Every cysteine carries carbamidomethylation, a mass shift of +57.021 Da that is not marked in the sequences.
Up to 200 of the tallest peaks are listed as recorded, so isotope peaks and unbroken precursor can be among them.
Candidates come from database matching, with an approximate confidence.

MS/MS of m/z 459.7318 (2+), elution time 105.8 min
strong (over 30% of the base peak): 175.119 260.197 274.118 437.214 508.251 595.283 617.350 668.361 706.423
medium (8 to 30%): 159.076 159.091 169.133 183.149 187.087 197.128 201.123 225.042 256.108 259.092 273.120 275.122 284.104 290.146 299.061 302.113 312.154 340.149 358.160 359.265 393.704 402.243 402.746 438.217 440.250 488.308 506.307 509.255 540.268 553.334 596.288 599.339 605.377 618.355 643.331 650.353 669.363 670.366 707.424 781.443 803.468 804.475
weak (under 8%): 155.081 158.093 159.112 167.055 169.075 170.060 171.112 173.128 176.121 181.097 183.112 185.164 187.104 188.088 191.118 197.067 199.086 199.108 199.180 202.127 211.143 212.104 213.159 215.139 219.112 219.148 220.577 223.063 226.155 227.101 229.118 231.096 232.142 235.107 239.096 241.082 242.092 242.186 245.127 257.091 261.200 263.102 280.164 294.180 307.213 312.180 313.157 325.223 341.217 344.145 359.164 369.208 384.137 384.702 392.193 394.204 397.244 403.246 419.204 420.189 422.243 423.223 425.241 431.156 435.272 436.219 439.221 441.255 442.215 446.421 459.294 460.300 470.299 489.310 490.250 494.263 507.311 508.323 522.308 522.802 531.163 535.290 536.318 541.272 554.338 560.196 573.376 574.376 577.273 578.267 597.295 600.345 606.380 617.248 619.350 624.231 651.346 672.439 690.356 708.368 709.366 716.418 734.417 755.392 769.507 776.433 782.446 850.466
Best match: DWEEVLK
Probability: 90%
Other possibilities: n/a
Precursor error: -0.4 ppm | Observed mass: 917.449 Da | Order taken from the database: D1-W2, L6-K7
Fragment matches: 159.09 (immonium W), 242.19 (y2-H2O), 260.20 (y2), 261.20 (y2 13C), 274.12 (a2), 275.12 (a2 13C), 284.10 (b2-H2O), 302.11 (b2), 340.15 (int(EEV-H2O)), 358.16 (int(EEV)), 359.16 (int(EEV) 13C), 359.27 (y3), 393.70 (y6-NH3 2+), 394.20 (y6-NH3 2+ 13C), 431.16 (b3), 470.30 (y4-H2O), 488.31 (y4), 489.31 (y4 13C), 560.20 (b4), 599.34 (y5-H2O), 600.35 (y5-H2O 13C), 617.35 (y5), 618.36 (y5 13C)

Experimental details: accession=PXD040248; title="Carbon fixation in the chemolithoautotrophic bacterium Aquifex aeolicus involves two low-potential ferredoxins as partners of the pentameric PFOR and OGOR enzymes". Sample organism: Aquifex aeolicus. Sample conditions: strain: VF5; material: cells; medium: SME mineral medium with thiosulfate under H2/CO2; time: late exponential phase; extract: total protein extract (5% SDS), S-Trap digestion. Proteins were digested with trypsin. Spectra were acquired by HCD fragmentation; the instrument was Q Exactive.